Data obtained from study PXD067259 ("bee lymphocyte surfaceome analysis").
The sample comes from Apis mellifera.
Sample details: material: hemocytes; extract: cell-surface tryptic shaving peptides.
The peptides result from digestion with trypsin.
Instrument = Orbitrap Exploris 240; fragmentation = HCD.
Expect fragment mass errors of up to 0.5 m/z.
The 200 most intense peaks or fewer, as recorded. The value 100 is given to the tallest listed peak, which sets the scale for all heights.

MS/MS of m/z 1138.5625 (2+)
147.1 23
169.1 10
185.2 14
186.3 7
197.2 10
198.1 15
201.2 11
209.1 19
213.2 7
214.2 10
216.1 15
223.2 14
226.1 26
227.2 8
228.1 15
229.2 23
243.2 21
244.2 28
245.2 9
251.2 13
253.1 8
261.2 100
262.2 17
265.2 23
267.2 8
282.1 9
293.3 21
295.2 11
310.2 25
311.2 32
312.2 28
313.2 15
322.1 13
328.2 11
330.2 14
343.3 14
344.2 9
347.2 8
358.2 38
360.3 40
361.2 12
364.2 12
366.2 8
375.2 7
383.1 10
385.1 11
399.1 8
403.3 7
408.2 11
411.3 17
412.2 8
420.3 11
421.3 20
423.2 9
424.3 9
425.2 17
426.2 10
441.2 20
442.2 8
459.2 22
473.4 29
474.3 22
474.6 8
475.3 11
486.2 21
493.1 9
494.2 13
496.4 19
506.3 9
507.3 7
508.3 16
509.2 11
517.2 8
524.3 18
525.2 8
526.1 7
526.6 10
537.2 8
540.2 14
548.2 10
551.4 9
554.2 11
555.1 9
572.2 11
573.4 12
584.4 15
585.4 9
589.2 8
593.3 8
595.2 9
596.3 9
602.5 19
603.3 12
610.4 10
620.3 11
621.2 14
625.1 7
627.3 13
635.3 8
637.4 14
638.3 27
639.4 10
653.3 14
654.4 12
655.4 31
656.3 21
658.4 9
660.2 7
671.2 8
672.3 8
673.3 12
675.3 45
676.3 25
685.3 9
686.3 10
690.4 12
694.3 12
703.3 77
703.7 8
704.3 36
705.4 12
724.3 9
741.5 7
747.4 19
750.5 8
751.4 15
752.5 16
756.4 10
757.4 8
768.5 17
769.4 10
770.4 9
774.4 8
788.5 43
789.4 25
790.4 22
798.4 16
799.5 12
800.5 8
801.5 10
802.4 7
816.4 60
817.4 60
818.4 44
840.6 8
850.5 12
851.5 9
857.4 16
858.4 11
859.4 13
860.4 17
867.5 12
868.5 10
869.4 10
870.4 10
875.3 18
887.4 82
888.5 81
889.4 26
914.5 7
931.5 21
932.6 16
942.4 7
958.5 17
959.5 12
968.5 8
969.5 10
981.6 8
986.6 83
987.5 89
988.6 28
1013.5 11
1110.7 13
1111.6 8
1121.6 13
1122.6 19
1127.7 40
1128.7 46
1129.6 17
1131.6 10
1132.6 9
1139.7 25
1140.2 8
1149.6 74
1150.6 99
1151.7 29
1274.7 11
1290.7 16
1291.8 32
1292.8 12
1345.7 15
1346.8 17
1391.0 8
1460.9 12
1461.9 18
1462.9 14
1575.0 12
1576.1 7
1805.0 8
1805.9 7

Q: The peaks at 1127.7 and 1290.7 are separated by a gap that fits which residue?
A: The gap is 163.0, which matches tyrosine (Y), residue mass 163.1.

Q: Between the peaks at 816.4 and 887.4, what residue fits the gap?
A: Delta = 71.0; match: alanine (A) (residue mass 71.0).

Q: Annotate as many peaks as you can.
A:
| m/z | ion |
|---|---|
| 147.1 | y1 |
| 243.2 | y2-H2O |
| 244.2 | y2-NH3 |
| 261.2 | y2 |
| 265.2 | a2 |
| 293.3 | b2 |
| 343.3 | y3-NH3 |
| 360.3 | y3 |
| 361.2 | y3 isotope |
| 366.2 | a3 |
| 473.4 | y4 |
| 548.2 | b5-H2O |
| 602.5 | y5 |
| 675.3 | a6 |
| 685.3 | b6-H2O |
| 703.3 | b6 |
| 788.5 | a7 |
| 798.4 | b7-H2O |
| 816.4 | b7 |
| 817.4 | y7 |
| 859.4 | a8 |
| 869.4 | b8-H2O |
| 887.4 | b8 |
| 914.5 | y8-NH3 |
| 931.5 | y8 |
| 958.5 | a9 |
| 968.5 | b9-H2O |
| 986.6 | b9 |
| 1127.7 | y10 |
| 1131.6 | b10-H2O |
| 1149.6 | b10 |
| 1290.7 | y11 |
| 1345.7 | b12 |
| 1460.9 | y13 |

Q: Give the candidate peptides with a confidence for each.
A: YETGDHLAVYPVNNTELVNK - very strong, 99%

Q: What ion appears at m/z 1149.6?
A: Identity of m/z 1149.6: b10 - the first 10 residues (YETGDHLAVY), charge 1+.

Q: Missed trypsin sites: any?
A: It has none.